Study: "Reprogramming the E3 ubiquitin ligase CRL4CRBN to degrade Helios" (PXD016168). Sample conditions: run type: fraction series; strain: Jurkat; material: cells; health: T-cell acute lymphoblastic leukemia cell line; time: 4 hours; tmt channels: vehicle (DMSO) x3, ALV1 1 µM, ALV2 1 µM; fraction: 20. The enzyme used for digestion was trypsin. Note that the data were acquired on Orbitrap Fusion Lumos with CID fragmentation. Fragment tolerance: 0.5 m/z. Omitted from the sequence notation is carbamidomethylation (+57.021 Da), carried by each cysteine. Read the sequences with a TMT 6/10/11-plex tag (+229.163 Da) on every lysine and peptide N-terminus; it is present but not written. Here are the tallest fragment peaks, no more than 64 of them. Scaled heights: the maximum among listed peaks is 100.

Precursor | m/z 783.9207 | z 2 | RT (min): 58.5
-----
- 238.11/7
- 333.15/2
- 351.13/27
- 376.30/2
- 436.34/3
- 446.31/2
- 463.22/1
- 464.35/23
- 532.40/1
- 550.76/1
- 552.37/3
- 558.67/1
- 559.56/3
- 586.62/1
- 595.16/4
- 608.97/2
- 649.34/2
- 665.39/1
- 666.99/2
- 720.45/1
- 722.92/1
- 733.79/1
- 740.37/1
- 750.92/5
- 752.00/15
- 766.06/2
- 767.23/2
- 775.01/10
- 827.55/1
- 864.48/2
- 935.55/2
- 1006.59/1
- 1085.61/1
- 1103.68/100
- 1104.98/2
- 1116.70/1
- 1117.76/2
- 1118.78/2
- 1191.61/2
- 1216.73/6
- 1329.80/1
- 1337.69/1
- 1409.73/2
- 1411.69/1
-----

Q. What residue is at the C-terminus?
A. K, lysine.

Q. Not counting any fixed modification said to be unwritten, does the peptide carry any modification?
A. No, nothing to report.

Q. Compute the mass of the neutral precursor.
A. It comes to 1565.827 Da, via (m/z − 1.00728) × 2.

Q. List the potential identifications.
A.
  FSPATPSNCK (0.90)

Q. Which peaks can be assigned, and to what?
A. 376.30: y1 | 436.34: a2 | 464.35: b2 | 552.37: y8++ | 775.01: p-H2O++ | 935.55: y6 | 1103.68: y8 | 1191.61: b9

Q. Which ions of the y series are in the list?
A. y1, y6 and y8.